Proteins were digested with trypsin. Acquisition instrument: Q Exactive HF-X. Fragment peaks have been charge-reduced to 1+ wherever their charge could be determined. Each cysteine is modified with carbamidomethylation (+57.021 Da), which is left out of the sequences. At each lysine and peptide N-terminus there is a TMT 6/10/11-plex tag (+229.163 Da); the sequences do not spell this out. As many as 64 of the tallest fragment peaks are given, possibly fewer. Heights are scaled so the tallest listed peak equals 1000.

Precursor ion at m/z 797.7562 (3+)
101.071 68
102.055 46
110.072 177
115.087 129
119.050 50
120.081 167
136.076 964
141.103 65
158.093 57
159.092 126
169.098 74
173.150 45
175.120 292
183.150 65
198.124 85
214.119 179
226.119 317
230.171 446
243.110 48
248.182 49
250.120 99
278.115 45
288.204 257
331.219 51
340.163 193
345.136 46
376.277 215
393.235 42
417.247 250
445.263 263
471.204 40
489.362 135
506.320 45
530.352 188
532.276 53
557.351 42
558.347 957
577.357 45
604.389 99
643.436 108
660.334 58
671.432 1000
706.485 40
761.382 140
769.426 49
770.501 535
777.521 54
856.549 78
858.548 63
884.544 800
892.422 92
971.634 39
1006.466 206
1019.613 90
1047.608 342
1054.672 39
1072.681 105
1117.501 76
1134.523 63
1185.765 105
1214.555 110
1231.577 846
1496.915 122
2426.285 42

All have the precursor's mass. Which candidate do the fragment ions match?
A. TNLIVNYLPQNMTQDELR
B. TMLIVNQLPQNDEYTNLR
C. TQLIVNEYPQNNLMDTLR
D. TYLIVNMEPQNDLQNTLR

Answer: A (TNLIVNYLPQNMTQDELR).

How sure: near certain, 99%
Annotated peaks:
mz,ion
175.120,y1
288.204,y2
417.247,y3
532.276,y4
660.334,y5
761.382,y6
892.422,y7
1006.466,y8
1134.523,y9
1231.577,y10
331.219,b1
445.263,b2
558.347,b3
671.432,b4
770.501,b5
884.544,b6
1047.608,b7
158.093,y1-NH3
1117.501,y9-NH3
1214.555,y10-NH3
530.352,a3
643.436,a4
856.549,a6
1019.613,a7
198.124,int. PQ-CO
214.119,int. VN
226.119,int. PQ
243.110,int. QN
250.120,int. NY-CO
278.115,int. NY
340.163,int. PQN
471.204,int. PQNM
101.071,imm. Q
102.055,imm. E
136.076,imm. Y
230.171,intact tag